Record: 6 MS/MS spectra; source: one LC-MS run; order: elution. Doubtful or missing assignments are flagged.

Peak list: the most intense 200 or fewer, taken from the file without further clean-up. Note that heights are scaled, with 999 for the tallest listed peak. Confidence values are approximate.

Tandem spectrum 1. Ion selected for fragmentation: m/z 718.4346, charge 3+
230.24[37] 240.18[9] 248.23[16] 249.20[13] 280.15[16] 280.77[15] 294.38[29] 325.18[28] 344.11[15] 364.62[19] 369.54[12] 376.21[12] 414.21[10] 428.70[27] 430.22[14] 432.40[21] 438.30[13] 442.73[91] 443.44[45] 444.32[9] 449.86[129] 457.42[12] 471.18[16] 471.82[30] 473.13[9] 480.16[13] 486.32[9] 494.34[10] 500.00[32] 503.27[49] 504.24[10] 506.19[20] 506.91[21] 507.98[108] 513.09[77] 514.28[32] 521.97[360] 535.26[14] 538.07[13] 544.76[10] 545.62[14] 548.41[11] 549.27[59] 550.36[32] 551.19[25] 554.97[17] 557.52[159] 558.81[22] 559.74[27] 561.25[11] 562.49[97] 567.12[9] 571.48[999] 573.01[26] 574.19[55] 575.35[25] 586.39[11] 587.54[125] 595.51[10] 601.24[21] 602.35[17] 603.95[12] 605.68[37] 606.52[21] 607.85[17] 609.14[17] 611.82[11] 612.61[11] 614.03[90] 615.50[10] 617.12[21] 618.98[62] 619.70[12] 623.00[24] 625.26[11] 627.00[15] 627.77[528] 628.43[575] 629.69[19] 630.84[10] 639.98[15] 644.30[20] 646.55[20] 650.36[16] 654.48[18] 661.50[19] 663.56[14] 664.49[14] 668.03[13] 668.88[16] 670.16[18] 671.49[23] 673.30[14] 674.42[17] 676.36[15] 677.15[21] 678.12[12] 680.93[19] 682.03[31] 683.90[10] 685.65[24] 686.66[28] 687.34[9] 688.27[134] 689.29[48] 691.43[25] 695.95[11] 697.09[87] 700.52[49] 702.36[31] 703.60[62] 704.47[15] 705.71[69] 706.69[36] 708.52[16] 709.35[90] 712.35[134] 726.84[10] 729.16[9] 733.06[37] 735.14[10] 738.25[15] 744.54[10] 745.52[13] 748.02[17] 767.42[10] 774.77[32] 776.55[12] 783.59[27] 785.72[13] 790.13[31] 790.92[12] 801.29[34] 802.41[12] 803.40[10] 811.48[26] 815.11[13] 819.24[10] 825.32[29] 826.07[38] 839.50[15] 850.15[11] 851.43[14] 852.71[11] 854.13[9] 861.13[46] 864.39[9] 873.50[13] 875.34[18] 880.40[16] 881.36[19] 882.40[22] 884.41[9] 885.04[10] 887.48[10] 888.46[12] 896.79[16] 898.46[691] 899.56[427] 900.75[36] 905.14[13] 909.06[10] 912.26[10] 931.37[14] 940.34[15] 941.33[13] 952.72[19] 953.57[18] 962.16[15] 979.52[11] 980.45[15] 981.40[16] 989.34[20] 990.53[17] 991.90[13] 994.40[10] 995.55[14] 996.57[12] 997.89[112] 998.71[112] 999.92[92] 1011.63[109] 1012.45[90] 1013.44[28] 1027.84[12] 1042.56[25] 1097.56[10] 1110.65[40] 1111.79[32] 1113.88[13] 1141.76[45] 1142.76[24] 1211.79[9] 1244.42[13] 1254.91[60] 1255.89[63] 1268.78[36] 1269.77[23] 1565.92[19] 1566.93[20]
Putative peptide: [TMT6plex]-K[TMT6plex]PAEGTVLPLNAAASVR isolated at M+1
How sure: 99%
Ion assignments:
ion	m/z
y4	432.40
b4++	442.73
y9++	449.86
y5	503.27
y5 M+1	504.24
b6++	521.97
b7-H2O++	562.49
b7++	571.48
y6	574.19
y6 M+1	575.35
b1	587.54
b8++	627.77
y7	688.27
y7 M+1	689.29
prec-H2O+++	712.35
b10++	733.06
b11++	790.13
b13++	861.13
y9	898.46
y9 M+1	899.56
y10	1011.63
b6	1042.56
y11	1110.65
y11 M+1	1111.79
b7	1141.76
b7 M+1	1142.76
b8	1254.91
y13	1268.78
y13 M+1	1269.77

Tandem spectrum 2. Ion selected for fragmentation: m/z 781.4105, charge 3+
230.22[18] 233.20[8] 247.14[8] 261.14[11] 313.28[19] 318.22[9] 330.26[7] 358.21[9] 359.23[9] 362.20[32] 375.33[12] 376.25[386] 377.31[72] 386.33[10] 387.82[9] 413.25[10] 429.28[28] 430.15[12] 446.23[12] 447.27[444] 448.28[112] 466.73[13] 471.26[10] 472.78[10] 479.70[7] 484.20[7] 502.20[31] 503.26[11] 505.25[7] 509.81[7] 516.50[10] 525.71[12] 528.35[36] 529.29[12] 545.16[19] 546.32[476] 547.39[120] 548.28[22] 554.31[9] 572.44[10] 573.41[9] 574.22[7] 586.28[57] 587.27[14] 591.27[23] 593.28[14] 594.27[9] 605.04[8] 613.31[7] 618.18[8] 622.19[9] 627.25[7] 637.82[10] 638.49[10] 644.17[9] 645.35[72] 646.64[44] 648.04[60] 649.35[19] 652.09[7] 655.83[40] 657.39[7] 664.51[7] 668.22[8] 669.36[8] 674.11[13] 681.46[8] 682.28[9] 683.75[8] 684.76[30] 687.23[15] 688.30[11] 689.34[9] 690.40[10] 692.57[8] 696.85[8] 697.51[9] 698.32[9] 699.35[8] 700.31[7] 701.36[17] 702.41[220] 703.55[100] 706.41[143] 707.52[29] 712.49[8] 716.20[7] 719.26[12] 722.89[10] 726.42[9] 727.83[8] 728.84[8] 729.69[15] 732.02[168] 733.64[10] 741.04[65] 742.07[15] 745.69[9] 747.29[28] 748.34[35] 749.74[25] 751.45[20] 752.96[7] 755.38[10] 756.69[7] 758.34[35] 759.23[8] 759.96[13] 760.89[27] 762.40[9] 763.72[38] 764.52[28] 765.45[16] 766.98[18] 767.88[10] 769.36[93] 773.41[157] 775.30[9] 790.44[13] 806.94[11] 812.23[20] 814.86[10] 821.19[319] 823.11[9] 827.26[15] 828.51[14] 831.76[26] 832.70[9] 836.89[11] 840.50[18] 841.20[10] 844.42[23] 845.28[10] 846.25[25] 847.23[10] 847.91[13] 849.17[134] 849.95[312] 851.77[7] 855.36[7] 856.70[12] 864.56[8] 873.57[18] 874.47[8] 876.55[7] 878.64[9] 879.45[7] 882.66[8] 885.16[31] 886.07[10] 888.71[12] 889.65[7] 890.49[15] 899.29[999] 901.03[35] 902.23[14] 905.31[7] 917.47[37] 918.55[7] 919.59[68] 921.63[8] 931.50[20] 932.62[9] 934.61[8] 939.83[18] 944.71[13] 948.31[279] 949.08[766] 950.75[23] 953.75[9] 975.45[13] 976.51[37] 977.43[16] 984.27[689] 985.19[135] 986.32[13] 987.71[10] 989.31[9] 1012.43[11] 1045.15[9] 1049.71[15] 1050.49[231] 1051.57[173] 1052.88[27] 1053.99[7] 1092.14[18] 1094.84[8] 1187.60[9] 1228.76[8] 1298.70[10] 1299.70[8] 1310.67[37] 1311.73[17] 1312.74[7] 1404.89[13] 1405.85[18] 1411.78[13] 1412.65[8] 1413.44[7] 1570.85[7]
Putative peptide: [TMT6plex]-GLATDAC[Carbamidomethyl]MPYTSAAGVVAK[TMT6plex] isolated at M+1
How sure: 90%
Ion assignments:
ion	m/z
y1	376.25
y1 M+1	377.31
y2-H2O	429.28
y2	447.27
y2 M+1	448.28
y3-H2O	528.35
y3-H2O M+1	529.29
y3	546.32
y3 M+1	547.39
y4	645.35
y5	702.41
y5 M+1	703.55
b6	758.34
b6 M+1	759.23
y6	773.41
y7	844.42
y7 M+1	845.28
b15++	849.17
y8	931.50
y8 M+1	932.62
b17++	948.31

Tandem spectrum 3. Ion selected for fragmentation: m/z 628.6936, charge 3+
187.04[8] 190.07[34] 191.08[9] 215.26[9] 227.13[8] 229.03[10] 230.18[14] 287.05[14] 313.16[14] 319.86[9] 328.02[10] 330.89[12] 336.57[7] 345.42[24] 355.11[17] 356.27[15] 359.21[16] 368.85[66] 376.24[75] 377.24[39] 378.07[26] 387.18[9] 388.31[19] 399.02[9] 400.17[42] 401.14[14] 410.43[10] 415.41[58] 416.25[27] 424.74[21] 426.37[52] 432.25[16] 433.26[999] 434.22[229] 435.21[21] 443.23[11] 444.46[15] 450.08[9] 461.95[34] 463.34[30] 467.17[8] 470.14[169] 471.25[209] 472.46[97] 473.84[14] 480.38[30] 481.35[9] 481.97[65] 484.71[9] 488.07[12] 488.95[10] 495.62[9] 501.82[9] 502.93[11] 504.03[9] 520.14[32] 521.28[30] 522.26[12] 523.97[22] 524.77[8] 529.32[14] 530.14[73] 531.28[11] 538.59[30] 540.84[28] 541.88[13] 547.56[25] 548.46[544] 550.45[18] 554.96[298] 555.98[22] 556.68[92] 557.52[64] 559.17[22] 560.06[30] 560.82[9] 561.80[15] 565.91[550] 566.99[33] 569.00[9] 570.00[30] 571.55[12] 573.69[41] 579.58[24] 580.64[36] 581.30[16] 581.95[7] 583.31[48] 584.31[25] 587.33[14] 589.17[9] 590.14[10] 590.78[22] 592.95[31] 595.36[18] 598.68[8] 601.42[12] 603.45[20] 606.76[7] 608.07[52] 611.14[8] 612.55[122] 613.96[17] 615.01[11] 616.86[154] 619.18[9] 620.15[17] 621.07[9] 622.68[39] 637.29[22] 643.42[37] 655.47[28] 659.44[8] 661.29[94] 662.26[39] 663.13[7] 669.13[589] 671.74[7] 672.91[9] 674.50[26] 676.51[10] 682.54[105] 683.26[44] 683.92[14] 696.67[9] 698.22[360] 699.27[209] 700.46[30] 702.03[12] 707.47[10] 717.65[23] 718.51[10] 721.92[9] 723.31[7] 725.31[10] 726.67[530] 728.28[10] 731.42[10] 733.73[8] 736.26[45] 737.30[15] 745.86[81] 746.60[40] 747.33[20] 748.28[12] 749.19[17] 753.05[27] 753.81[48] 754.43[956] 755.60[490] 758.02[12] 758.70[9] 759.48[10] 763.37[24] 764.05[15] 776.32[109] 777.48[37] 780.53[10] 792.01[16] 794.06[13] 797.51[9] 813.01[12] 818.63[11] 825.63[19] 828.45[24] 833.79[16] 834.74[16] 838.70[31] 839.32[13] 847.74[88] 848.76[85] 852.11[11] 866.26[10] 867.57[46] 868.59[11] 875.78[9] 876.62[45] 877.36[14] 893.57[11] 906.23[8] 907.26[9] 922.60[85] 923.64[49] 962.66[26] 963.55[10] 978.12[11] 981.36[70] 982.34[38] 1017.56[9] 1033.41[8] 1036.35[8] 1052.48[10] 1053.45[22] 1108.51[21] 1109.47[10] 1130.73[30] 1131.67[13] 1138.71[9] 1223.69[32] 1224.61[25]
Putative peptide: [TMT6plex]-GLAPSVPAWDLN[Deamidated]GK[TMT6plex]
How sure: 99%
Ion assignments:
ion	m/z
y1	376.24
b2	400.17
b2 M+1	401.14
y2	433.26
y2 M+1	434.22
b3	471.25
y3	548.46
b9++	554.96
y8-H2O++	556.68
y8++	565.91
b10++	612.55
b5	655.47
y4	661.29
y4 M+1	662.26
b11++	669.13
b12++	726.67
b13-H2O++	745.86
b6	754.43
b6 M+1	755.60
y5	776.32
y5 M+1	777.48
b8	922.60
b8 M+1	923.64
b9	1108.51
b9 M+1	1109.47
b10	1223.69
b10 M+1	1224.61

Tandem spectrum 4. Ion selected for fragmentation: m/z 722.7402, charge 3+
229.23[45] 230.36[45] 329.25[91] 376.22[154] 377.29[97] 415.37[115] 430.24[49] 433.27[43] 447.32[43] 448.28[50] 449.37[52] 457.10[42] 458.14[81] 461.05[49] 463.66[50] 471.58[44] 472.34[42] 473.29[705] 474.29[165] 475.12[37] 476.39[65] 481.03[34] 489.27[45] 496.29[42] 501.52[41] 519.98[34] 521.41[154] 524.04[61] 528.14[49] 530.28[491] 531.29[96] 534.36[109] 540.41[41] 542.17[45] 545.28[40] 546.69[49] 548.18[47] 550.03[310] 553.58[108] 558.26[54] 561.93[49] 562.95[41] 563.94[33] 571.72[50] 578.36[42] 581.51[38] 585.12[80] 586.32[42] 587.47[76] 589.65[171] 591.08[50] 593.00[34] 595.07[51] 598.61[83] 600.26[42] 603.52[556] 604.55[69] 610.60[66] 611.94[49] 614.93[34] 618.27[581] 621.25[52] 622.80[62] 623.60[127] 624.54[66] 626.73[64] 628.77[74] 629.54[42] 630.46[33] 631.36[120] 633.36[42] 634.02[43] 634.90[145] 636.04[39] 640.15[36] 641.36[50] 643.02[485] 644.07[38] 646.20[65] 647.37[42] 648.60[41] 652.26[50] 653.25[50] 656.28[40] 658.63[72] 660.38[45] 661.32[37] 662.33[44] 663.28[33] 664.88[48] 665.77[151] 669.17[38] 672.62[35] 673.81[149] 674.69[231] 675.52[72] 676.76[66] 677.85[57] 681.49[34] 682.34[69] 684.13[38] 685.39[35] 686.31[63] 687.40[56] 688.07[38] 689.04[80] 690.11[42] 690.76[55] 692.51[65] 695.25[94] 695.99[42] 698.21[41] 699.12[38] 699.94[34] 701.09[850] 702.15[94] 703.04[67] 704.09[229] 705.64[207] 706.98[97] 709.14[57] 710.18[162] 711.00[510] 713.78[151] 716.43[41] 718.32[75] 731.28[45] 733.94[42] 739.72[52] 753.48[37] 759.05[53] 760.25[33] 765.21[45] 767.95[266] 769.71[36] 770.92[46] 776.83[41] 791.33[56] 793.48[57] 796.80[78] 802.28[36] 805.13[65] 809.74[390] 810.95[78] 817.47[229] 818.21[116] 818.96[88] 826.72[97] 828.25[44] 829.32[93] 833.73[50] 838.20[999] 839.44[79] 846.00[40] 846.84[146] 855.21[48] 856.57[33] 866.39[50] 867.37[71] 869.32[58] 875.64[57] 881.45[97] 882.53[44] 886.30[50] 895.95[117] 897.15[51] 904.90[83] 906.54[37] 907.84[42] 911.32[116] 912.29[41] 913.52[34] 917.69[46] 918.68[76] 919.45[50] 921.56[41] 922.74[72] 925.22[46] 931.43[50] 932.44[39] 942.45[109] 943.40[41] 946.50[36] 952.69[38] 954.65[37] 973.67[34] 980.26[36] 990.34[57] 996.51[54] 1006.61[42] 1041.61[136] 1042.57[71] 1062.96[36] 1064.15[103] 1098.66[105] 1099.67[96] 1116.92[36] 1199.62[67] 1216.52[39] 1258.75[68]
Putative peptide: [TMT6plex]-VNASEVIVGWYSTGPK[TMT6plex] isolated at M+1
How sure: 99%
Ion assignments:
ion	m/z
b1	329.25
y1	376.22
a2 or b6++	415.37
y2	473.29
y2 M+1	474.29
b8++	521.41
y3	530.28
y3 M+1	531.29
y7++	534.36
b9++	550.03
y9-H2O++	603.52
y4	631.36
b10++	643.02
b12++	767.95
b13-H2O++	809.74
y13++	826.72
b6	829.32
b14-H2O++	838.20
b14++	846.84
y6	881.45
y6 M+1	882.53
b15++	895.95
b7	942.45
b7 M+1	943.40
b8	1041.61
b8 M+1	1042.57
b9	1098.66

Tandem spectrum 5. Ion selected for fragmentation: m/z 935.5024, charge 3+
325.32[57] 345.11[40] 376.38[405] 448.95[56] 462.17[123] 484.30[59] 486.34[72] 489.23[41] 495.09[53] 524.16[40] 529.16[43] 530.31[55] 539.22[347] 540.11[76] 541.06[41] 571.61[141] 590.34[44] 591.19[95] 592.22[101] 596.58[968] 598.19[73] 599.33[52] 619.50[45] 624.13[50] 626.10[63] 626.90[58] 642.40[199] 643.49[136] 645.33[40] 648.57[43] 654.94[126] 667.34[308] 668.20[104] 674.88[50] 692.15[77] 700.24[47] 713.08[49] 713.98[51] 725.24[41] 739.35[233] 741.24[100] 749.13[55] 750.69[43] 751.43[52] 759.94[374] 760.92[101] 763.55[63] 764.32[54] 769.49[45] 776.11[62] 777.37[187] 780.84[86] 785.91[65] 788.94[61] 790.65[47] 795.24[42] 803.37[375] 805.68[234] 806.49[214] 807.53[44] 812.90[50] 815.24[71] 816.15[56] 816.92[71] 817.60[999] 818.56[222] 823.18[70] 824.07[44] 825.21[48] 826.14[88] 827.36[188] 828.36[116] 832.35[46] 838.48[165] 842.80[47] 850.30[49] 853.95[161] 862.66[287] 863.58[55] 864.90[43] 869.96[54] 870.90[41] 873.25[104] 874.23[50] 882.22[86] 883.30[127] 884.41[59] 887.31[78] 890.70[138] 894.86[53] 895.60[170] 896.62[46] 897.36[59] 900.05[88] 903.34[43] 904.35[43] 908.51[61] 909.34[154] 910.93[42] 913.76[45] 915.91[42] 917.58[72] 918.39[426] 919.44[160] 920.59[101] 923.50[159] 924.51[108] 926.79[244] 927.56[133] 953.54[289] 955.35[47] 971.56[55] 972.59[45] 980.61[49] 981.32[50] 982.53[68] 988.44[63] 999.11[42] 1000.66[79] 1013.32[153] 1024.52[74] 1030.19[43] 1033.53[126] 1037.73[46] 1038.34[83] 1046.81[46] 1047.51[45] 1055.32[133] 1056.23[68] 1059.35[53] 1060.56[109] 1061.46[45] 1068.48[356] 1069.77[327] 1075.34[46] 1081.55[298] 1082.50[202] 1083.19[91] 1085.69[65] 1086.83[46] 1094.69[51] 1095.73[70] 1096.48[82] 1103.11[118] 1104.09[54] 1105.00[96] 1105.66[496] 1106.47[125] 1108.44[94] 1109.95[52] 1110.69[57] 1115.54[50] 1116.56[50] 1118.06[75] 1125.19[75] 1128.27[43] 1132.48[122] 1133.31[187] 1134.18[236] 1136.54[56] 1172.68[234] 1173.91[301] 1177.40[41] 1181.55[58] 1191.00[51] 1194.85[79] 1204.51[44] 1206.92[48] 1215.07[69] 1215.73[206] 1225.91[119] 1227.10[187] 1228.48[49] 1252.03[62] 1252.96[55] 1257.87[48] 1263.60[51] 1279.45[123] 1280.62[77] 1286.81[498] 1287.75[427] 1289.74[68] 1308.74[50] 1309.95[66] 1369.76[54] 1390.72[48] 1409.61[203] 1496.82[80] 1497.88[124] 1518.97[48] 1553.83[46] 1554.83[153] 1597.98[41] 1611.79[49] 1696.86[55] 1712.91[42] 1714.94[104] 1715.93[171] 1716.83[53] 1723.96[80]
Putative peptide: [TMT6plex]-DLIAGQ[Deamidated]C[Carbamidomethyl]ALNPLGGLGEDLAGYK[TMT6plex]
How sure: 80%
Alternatives: [TMT6plex]-DLIAGQC[Carbamidomethyl]ALN[Deamidated]PLGGLGEDLAGYK[TMT6plex] (15%)
The doubt is over which residue is modified.
Ion assignments, assuming the first:
ion	m/z
y1	376.38
y2	539.22
y2 M+1	540.11
b3	571.61
y3	596.58
b4	642.40
y11++	654.94
y4	667.34
y4 M+1	668.20
y13++	759.94
b13++	777.37
b15++	862.66
b16-H2O++	882.22
y6	895.60
y6 M+1	896.62
y16++	909.34
b18++	1013.32
y7	1024.52
b19-H2O++	1060.56
b19++	1069.77
y8	1081.55
y8 M+1	1082.50
b20++	1105.00
b9	1172.68
y21++	1173.91
y9	1194.85
b10	1286.81
b10 M+1	1287.75
y11	1308.74
b12	1496.82
y13	1518.97
b13	1553.83
b15	1723.96

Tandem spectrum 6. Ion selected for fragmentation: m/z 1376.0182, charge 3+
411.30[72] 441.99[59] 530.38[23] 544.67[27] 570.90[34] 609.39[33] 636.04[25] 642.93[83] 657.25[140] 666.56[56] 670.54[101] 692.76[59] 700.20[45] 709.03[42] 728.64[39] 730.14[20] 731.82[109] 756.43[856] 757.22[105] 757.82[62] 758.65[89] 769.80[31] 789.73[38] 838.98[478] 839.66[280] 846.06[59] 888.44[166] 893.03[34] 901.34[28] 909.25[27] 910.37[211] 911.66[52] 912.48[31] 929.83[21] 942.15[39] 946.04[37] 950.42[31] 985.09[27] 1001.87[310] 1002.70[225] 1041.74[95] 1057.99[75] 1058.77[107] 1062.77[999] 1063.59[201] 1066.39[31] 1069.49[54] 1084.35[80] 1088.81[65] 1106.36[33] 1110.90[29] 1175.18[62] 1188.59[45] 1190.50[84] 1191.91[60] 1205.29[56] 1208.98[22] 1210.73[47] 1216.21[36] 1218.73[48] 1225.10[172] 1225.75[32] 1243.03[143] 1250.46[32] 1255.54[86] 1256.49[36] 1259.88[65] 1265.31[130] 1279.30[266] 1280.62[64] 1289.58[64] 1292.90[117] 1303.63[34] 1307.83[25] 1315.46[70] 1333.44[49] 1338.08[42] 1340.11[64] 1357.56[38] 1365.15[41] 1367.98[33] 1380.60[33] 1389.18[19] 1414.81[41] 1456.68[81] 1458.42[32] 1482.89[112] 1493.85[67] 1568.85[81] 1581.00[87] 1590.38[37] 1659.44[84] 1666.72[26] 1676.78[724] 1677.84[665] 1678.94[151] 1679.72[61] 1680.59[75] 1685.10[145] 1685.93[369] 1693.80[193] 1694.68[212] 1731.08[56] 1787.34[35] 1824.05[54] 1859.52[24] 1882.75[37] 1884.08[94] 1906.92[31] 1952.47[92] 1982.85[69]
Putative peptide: [TMT6plex]-EGQLVPGPQDDPWYAQLPEVPPFFFMPGGGAGIEPR isolated at M+1
How sure: 90%
Ion assignments:
ion	m/z
b4	657.25
b12++	731.82
y8 or b5	756.43
y16++	838.98
y17++	888.44
y10 or b7	910.37
y19++	1001.87
y11	1041.74
y20++	1057.99
b17++	1062.77
y12	1188.59
b20++	1225.10
y25++	1380.60
y14	1482.89
y16	1676.78
y16 M+1	1677.84
y31++ or b28++	1685.10
b15	1882.75
y35++	1884.08

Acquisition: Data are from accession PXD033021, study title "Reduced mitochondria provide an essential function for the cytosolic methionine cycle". Sample: Paratrimastix pyriformis. Recorded for this sample: material: cells; tmt channels: differential centrifugation subcellular fractions (LOPIT). Digestion: trypsin. Tandem mass spectra were obtained on Orbitrap Fusion by means of CID fragmentation. Low-resolution MS/MS; allow 0.5 m/z on fragment masses.